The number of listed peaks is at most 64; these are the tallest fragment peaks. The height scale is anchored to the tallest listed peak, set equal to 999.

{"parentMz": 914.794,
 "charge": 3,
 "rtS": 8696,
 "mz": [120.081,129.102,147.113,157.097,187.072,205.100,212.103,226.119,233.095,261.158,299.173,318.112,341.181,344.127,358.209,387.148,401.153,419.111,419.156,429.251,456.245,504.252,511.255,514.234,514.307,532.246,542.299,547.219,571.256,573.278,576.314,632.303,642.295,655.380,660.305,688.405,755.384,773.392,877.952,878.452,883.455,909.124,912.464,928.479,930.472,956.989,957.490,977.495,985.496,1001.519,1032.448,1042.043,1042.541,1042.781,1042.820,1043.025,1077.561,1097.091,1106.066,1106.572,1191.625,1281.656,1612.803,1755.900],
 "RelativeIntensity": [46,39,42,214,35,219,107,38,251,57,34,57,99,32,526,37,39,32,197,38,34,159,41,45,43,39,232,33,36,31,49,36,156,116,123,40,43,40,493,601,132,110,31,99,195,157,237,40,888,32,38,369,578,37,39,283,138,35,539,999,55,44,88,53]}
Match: TMEGIGAIGGTPPAFNRAAPGAEFAPNK (very high)
Monoisotopic mass: 2741.3595 Da
From protein: Non-POU domain-containing octamer-binding protein (NONO, Q15233)
Position in protein: 440-467
Species: Homo sapiens
Observed mass: 2741.360 Da
Residues whose order the peaks leave open: T1-M2, E3-G4, P12-A18, P20-E23
Fragment assignments: 120.08: imm(F) | 129.10: y1-H2O | 147.11: y1 | 187.07: internal EG | 205.10: a2 | 212.10: internal PN | 226.12: internal APG | 233.10: b2 | 261.16: y2 | 299.17: internal GIGA | 318.11: internal MEG | 341.18: y3-NH3 | 344.13: b3-H2O | 358.21: y3 | 401.15: b4-H2O | 419.16: b4 | 429.25: y4 | 504.25: a5 | 514.23: b5-H2O | 532.25: b5 | 571.26: b6-H2O | 576.31: y5 | 642.30: b7-H2O | 660.31: b7 | 755.38: b8-H2O | 773.39: b8 | 877.95: y17++ | 878.45: y17++ isotope | 909.12: parent-NH3+++ | 912.46: y9-H2O | 928.48: y18++ | 930.47: y9 | 956.99: y19++ | 957.49: y19++ isotope | 985.50: y20++ | 1001.52: y10 | 1042.04: y21++ | 1042.54: y21++ isotope | 1077.56: y22++ | 1106.07: y23++ | 1106.57: y23++ isotope

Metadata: Sample from Homo sapiens. The sample: method: Q Exactive, LC-MS/MS. Ion dissociation was performed by HCD.